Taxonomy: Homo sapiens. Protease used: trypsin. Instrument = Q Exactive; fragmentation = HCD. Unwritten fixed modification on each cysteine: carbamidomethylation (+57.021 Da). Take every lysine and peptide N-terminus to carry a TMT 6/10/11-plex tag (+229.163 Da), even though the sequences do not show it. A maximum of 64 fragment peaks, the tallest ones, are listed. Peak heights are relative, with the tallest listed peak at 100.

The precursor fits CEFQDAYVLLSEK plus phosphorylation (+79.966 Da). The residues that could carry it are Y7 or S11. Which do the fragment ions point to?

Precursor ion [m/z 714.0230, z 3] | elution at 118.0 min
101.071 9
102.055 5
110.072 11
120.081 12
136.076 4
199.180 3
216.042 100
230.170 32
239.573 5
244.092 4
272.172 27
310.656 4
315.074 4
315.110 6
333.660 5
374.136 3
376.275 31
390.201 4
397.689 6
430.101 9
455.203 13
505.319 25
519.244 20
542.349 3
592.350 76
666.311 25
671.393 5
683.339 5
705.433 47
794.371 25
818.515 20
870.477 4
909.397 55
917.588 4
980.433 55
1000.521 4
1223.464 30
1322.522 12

The fragment evidence, y3 at 592.350, y4 at 705.433 and b7 at 1223.464, agrees with Y7 but not with S11. The site turns out to be Y7: CEFQDAY(ph)VLLSEK.

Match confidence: 0.99
Interpreted peaks: 376.275 -> y1; 505.319 -> y2; 592.350 -> y3; 705.433 -> y4; 818.515 -> y5; 917.588 -> y6; 390.201 -> b1; 519.244 -> b2; 666.311 -> b3; 794.371 -> b4; 909.397 -> b5; 980.433 -> b6; 1223.464 -> b7; 1322.522 -> b8; 244.092 -> internal QD; 315.074 -> internal AY(ph); 430.101 -> internal DAY(ph); 101.071 -> Q immonium; 102.055 -> E immonium; 120.081 -> F immonium; 136.076 -> Y immonium; 216.042 -> Y(ph) immonium; 230.170 -> tag ion